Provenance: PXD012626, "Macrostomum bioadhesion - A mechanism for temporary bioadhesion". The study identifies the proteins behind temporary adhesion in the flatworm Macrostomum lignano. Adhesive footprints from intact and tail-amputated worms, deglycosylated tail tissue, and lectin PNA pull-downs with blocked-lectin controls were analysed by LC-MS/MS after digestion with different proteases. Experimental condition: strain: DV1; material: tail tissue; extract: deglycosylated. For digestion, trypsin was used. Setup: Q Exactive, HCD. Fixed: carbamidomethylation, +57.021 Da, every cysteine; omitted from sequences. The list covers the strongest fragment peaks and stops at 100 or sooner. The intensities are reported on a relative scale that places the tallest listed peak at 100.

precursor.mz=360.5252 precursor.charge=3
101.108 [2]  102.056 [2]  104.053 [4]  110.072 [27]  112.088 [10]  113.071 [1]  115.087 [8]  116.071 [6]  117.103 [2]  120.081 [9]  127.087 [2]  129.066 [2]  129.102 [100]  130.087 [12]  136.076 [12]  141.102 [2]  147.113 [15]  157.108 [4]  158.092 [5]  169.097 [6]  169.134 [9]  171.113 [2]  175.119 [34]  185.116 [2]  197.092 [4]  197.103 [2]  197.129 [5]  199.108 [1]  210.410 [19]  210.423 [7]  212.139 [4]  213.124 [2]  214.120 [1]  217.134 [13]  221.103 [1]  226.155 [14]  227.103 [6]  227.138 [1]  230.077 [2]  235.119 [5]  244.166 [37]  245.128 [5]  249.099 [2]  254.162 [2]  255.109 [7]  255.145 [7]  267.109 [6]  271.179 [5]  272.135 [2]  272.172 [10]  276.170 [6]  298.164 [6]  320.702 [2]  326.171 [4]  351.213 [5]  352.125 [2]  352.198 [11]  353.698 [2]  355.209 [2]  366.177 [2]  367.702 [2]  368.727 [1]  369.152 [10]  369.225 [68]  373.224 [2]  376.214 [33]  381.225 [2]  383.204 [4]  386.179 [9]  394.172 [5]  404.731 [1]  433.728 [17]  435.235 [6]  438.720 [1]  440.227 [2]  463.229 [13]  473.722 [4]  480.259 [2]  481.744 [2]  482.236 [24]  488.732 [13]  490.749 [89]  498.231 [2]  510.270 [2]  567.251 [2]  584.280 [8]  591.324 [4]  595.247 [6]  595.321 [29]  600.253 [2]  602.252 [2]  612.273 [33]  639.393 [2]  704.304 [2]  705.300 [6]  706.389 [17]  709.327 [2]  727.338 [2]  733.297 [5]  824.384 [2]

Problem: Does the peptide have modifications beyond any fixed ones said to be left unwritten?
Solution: No modifications to list.

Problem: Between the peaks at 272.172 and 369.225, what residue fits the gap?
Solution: Observed difference: 97.053. Matching residue: proline (P). Residue mass: 97.053.

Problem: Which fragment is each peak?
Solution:
| m/z | ion |
|---|---|
| 175.119 | y1 |
| 272.172 | y2 |
| 369.225 | y3 |
| 185.116 | y3(2+) |
| 595.321 | y5 |
| 298.164 | y5(2+) |
| 376.214 | y6(2+) |
| 433.728 | y7(2+) |
| 490.749 | y8(2+) |
| 214.120 | b2 |
| 157.108 | y1-18 |
| 158.092 | y1-17 |
| 254.162 | y2-18 |
| 255.145 | y2-17 |
| 351.213 | y3-18 |
| 352.198 | y3-17 |
| 480.259 | y4-18 |
| 367.702 | y6-17(2+) |
| 481.744 | y8-18(2+) |
| 482.236 | y8-17(2+) |
| 197.092 | b2-17 |
| 383.204 | internal RPE |
| 386.179 | internal NDR |
| 498.231 | internal DRPE |
| 102.056 | Imm-E |
| 112.088 | Imm-R-17 |

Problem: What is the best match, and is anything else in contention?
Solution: VNDRPEPPR [confident]
Likely interfering peptide: PFKPVEHPK [z=3] - y1 147.113, y2 244.166, b2 245.128, b3 373.224, y3 381.225, y4 510.270, y6 706.389